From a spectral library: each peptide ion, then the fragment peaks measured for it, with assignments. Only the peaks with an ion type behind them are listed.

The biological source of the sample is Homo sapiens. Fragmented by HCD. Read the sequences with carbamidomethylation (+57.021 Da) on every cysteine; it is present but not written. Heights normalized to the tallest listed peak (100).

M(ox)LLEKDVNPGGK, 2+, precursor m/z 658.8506
102.055 7 Imm-E
129.102 53 y1-H2O
130.087 6 y1-NH3
147.113 18 y1
186.123 8 y2-H2O
197.128 21 b2-CH4SO
204.134 9 y2
214.117 5 int VN
233.131 46 a2
261.126 35 b2
261.156 18 y3
310.212 7 b3-CH4SO
340.199 5 y4-H2O
358.208 68 y4
374.211 31 b3
472.250 20 y5
528.786 10 y10++
571.316 18 y6
585.319 7 y11++
613.329 8 b5-H2O
626.847 100 precursor-CH4SO++
686.353 34 y7
746.378 8 b6
814.446 40 y8
943.485 39 y9
959.476 18 b8
1056.580 38 y10
Confidence: 99%